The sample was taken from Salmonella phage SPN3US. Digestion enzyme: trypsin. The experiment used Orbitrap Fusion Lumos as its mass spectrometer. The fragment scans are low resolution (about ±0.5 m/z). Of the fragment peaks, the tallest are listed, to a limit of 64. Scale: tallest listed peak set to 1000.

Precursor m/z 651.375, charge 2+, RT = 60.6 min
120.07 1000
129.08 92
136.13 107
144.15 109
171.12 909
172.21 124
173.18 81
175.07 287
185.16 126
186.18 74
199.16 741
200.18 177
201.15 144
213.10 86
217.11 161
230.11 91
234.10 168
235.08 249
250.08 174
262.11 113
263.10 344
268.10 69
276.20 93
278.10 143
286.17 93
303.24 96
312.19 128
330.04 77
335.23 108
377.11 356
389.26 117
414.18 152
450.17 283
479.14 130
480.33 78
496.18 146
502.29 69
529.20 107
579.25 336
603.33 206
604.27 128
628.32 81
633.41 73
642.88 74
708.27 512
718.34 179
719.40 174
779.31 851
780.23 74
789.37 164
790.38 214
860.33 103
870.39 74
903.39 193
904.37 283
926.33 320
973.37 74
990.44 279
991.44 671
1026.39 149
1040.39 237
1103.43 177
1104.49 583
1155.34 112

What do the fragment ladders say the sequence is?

A precursor at m/z 651.375 with charge 2+ means a neutral mass of 1300.735 Da.

Beginning at water plus a proton (19.018), read the y ions from the C-terminus:
y1 175.07: +156.05 = R
y2 276.20: +101.13 = T
y3 389.26: +113.06 = L/I
y4 502.29: +113.03 = L/I
y5 603.33: +101.04 = T
y6 718.34: +115.01 = D
y7 789.37: +71.03 = A
y8 903.39: +114.02 = N
y9 990.44: +87.05 = S
y10 1103.43: +112.99 = L/I
Delta (MH+ - last y): 198.31 = a gap that fits P + T, or V + V (order open)

b ions, from the N-terminus, starting at a proton (1.007):
b2 199.16: +198.15 = a gap that fits P + T, or V + V (order open)
b3 312.19: +113.03 = L/I
b? 1026.39: +714.20 = an unread stretch
End of the b ladder to MH+ - H2O: 257.34 = a gap that fits A + W, or C(+57.02) + P, or E + K/Q, or R + T (order open)

These singly charged ions give only part of the sequence: <198.15>LSNADTLLTR. L stands for leucine or isoleucine, which have the same mass.

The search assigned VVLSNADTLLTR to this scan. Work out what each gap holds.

VV accounts for the 198.15 gap (calc. 198.137).
The peptide's calculated mass is 1300.735 Da.

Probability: 0.99
Peak annotations: 175.07 [y1]; 276.20 [y2]; 389.26 [y3]; 502.29 [y4]; 603.33 [y5]; 718.34 [y6]; 789.37 [y7]; 903.39 [y8]; 990.44 [y9]; 1103.43 [y10]; 199.16 [b2]; 312.19 [b3]; 1026.39 [b10]; 973.37 [y9-NH3]; 496.18 [b5-NH3]; 171.12 [a2]